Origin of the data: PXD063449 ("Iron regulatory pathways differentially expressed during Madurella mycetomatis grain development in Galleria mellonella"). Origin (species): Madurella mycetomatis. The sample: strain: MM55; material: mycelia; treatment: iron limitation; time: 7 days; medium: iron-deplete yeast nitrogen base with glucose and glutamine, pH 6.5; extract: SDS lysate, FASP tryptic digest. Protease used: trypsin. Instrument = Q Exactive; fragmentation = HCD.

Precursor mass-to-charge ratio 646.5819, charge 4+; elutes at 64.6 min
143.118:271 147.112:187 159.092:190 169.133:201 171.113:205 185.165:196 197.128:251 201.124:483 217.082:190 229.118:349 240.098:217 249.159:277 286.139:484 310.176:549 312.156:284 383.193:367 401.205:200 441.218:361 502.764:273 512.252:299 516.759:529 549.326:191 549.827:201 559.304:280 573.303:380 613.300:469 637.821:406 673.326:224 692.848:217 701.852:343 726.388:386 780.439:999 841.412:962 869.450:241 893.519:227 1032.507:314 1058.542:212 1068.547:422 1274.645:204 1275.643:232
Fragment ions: internal LG-CO at 143.118, y1 at 147.112, internal PV-CO at 169.133, internal LG at 171.113, internal PV at 197.128, internal ID-CO at 201.124, b2 at 217.082, internal ID at 229.118, internal GID at 286.139, y2 at 310.176, internal DLTA at 401.205, y3 at 441.218, y4 at 512.252, b9++ at 516.759, b10++ at 573.303, y5 at 613.300, b11++ at 637.821, b6 at 673.326, b12-H2O++ at 692.848, b12++ at 701.852, y6 at 726.388, y7 at 841.412, b8 at 869.450, b9 at 1032.507, y10 at 1068.547, b11 at 1274.645, b11 iso1 at 1275.643
Match: TDKDGRPVYIEQLGGIDLTAMYK
P(correct): 99%
Mods: none; Calculated mass: 2582.3050 Da; Mass error: -2.5 ppm; Matched intensity: 71%; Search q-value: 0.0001; Protein: Sec14 cytosolic factor (MMYC01_205743, A0A175W225); Measured neutral mass: 2582.298 Da